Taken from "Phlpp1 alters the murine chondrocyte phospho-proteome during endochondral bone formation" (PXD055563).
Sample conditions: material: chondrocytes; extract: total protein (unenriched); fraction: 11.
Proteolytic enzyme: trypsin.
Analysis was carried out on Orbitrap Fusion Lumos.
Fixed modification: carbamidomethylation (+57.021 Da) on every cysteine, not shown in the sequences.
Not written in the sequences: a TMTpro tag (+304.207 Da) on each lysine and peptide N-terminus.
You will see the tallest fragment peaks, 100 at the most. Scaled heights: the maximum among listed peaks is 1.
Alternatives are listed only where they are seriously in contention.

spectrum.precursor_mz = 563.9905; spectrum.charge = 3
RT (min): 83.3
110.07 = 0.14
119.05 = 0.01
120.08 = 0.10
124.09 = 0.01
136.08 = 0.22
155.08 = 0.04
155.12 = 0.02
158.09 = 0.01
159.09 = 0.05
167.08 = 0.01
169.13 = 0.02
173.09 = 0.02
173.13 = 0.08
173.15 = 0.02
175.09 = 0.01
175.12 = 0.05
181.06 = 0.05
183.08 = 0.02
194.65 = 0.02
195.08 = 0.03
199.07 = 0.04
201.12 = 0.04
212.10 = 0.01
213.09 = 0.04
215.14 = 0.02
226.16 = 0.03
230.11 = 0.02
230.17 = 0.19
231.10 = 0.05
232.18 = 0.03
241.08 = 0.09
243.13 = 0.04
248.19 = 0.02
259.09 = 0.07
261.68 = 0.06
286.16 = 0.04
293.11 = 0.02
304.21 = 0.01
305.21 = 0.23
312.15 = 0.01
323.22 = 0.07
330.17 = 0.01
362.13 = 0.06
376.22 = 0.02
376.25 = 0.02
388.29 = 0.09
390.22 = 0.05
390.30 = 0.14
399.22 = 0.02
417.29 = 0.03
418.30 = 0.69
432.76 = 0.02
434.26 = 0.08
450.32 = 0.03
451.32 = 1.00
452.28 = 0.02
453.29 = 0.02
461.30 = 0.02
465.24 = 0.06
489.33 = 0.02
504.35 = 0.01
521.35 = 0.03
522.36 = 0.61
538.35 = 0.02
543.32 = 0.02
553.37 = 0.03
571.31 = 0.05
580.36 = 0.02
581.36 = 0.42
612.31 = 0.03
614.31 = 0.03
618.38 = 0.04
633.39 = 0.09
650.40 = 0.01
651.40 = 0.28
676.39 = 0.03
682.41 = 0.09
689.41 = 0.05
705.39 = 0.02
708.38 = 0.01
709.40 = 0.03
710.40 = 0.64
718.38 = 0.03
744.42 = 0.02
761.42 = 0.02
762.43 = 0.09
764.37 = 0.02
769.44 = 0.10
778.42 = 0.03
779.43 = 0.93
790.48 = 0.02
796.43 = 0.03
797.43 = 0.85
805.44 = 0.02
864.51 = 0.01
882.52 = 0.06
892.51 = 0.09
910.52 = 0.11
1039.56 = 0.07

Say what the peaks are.
451.32 y1
779.43 b4-H2O
797.43 b4
418.30 b1
710.40 b3
522.36 y2
581.36 b2
651.40 y3
305.21 intact tag
136.08 immonium Y
390.30 a1
910.52 b5
769.44 a4
892.51 b5-H2O
241.08 internal-EE-H2O
762.43 y4-H2O
682.41 a3
633.39 y3-H2O
173.13 internal-SI-CO
1039.56 b6
259.09 internal-EE
882.52 a5
261.68 y2 2+
231.10 internal-EE-CO
243.13 internal-IE
201.12 internal-SI
553.37 a2
226.16 y1 2+
215.14 internal-IE-CO
293.11 internal-YE
330.17 internal-ESI
504.35 y2-H2O
312.15 internal-ESI-H2O

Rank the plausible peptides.
IYESIEEAK 99%